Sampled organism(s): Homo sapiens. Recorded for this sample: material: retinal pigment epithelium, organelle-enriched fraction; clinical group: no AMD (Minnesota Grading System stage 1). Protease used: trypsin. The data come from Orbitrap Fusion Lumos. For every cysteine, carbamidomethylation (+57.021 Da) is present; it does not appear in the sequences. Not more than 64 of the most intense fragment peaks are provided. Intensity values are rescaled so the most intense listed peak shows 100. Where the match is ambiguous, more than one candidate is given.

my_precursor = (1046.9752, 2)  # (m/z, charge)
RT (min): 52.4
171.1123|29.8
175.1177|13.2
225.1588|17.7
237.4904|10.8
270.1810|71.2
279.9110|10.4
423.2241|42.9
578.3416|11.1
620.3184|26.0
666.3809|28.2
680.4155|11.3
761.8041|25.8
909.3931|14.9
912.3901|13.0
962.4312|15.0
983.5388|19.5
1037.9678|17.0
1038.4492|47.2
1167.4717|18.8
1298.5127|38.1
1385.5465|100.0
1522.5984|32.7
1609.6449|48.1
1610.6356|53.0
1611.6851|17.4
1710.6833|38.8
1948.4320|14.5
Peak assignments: y1+ +R = 175.1177, y5+ = 620.3184, y7+ +CE = 909.3931, y9+ +EE = 1167.4717, y10+ +M = 1298.5127, y11+ +S = 1385.5465, y12+ +H = 1522.5984, y12++ = 761.8041, y13+ +S = 1609.6449, y14+ +T = 1710.6833, y15++ +L = 912.3901, b2+ +AV = 171.1123, b3+ +V = 270.1810, p-H2O++ = 1037.9678, y13+ isotope = 1610.6356
Shortlist:
#1 AVVLTSHSMEECEALCTR, 0.99
Molecular formula: C84H141N25O31S3
Precursor error: -1.4 ppm
Cleavages seen: 11 of 17
Precursor neutral mass: 2091.936 Da